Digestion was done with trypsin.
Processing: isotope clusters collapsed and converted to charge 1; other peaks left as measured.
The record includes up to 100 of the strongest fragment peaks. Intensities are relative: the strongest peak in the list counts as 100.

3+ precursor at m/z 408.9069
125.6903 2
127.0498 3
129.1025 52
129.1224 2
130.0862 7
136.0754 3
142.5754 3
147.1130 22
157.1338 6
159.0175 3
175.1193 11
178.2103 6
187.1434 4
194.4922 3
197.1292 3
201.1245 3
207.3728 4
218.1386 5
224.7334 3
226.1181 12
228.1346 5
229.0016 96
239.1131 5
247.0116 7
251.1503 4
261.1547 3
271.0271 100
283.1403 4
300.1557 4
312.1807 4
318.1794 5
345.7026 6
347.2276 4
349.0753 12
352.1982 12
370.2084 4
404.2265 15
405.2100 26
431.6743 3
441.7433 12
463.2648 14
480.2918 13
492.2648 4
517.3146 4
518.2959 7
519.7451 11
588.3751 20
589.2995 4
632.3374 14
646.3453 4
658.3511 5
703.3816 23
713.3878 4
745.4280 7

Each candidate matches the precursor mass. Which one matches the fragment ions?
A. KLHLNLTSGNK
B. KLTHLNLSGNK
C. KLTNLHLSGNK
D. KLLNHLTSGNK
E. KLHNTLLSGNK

B, that is, KLTHLNLSGNK.

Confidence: 99%
Ions assigned:
m/z 147.1130: y1
m/z 261.1547: y2
m/z 318.1794: y3
m/z 405.2100: y4
m/z 518.2959: y5
m/z 632.3374: y6
m/z 745.4280: y7
m/z 441.7433: y8++
m/z 492.2648: y9++
m/z 480.2918: b4
m/z 129.1025: y1-H2O
m/z 130.0862: y1-NH3
m/z 463.2648: b4-NH3
m/z 345.7026: b6-NH3++
m/z 352.1982: int(LTH)